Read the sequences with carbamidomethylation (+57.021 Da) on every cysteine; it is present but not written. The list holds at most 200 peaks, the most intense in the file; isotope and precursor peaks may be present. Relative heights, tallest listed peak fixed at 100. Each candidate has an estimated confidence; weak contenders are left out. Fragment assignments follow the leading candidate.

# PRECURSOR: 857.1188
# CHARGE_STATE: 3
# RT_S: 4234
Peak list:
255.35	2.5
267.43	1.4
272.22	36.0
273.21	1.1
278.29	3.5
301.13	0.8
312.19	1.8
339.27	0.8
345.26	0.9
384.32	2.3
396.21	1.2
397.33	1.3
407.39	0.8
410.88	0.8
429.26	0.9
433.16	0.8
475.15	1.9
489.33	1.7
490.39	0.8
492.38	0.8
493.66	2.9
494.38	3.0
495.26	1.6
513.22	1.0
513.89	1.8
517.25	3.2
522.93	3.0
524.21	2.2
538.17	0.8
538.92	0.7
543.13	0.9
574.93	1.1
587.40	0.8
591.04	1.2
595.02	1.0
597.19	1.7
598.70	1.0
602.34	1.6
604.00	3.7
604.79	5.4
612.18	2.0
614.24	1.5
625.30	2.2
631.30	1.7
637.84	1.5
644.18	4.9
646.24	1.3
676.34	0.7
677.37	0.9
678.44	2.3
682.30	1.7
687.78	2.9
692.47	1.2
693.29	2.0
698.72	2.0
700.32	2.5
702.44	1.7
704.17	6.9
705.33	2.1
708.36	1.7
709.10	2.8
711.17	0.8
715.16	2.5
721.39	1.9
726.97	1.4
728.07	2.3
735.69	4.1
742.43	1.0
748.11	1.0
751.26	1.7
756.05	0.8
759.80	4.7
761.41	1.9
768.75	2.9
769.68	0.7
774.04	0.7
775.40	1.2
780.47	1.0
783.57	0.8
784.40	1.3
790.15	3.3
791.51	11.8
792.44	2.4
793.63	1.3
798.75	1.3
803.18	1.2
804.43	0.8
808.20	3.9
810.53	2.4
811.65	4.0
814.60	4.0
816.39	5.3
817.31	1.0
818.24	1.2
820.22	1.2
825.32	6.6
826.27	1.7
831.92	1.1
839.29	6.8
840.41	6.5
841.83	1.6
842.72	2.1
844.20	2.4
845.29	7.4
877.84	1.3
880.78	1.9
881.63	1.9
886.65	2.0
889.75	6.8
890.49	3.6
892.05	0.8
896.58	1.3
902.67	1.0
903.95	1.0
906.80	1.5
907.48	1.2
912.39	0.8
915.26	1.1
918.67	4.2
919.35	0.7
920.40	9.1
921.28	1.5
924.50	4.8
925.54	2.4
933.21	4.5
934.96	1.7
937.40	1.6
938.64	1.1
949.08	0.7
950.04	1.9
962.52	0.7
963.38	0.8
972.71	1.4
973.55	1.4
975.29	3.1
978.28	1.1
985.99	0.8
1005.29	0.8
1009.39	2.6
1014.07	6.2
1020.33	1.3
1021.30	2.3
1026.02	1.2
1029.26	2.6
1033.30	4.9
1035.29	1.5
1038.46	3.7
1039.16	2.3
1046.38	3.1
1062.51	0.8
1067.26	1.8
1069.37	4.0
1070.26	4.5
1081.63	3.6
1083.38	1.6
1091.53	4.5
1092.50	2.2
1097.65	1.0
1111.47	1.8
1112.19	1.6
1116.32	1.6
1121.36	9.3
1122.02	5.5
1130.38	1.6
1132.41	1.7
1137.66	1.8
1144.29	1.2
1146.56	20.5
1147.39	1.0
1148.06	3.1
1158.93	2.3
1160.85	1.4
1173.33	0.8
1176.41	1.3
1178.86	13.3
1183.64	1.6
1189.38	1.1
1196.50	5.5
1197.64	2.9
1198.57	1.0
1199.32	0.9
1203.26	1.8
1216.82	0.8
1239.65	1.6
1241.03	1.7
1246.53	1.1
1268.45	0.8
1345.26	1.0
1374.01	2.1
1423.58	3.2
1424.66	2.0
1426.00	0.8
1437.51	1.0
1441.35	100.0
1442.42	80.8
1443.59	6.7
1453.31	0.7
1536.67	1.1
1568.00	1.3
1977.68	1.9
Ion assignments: 278.29 = y2; 791.51 = y7; 920.40 = y8; 517.25 = y9^2+; 1196.50 = y10; 1121.36 = y21^2+; 1178.86 = y22^2+; 524.21 = b5; 625.30 = b6; 816.39 = b8; 768.75 = b15^2+; 825.32 = b16^2+; 1038.46 = b20^2+; 1146.56 = b22^2+; 792.44 = y7 M+1; 817.31 = b8 M+1; 921.28 = y8 M+1; 1197.64 = y10 M+1
Hits:
* VIDPVTGK(+6.02)PCAGTAYLESPLSEPR(+6.02) - 0.99
Molecular formula: C100[13C]12H181N29O37S | Bonds covered: 11 of 23 | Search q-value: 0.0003 | Observed mass: 2568.335 Da | Order not shown by the fragments: V1-I2, P4-V5, G7-K8, P9-A14, S18-L20, S21-E22, P23-R24

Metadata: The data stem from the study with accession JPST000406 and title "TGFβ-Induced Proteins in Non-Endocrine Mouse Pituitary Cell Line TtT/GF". The sample was obtained from Mus musculus. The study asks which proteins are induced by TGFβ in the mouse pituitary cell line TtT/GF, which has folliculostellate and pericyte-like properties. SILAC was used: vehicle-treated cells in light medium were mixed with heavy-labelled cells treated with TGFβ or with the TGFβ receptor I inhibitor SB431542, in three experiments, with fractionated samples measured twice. Experimental condition: strain: TtT/GF; material: cultured cells; silac mix: vehicle (light) and SB431542 TGFβ receptor I inhibitor (heavy); fraction: fraction 5. The proteins had been digested by trypsin. The instrument was LTQ Orbitrap. Low-resolution MS/MS; allow 0.5 m/z on fragment masses.